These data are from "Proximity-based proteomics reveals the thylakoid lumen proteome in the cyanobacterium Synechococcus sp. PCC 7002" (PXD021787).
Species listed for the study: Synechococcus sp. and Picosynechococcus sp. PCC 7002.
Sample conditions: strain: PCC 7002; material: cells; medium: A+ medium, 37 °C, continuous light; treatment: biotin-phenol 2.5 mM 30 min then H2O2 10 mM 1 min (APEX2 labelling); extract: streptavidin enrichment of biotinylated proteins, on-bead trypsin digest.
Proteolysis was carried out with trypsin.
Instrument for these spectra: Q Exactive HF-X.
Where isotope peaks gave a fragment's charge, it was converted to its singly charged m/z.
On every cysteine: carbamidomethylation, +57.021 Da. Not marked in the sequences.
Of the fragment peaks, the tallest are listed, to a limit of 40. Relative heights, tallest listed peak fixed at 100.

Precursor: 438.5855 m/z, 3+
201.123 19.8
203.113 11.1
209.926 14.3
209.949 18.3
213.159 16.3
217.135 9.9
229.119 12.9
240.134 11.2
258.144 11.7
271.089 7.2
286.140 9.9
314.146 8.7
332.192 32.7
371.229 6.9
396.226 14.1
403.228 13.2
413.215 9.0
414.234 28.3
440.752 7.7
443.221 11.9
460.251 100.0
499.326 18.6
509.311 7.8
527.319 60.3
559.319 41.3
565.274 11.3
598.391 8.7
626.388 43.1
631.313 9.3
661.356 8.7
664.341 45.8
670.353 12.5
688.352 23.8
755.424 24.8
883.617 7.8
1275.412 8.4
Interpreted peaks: 332.192: y3, 403.228: y4, 460.251: y5, 559.319: y6, 414.234: b4, 527.319: b5, 626.388: b6, 755.424: b7, 258.144: y2-NH3, 443.221: y5-NH3, 670.353: y7-H2O, 396.226: b4-H2O, 509.311: b5-H2O, 499.326: a5, 598.391: a6, 201.123: internal DL-CO, 213.159: internal LV, 229.119: internal DL, 286.140: internal GDL, 314.146: internal GAGQ
Match: KGDLLVEVGAGQK
Confidence: 99%
Mods: none; Molecular formula: C57H100N16O19; Mass error: -0.3 ppm; Cleavages seen: 7 of 12; Source protein: DNA-directed RNA polymerase subunit beta' (rpoC2, B1XHW1); Protein positions: 421-433; Measured neutral mass: 1312.735 Da; Order taken from the database: K1-L4, G11-K13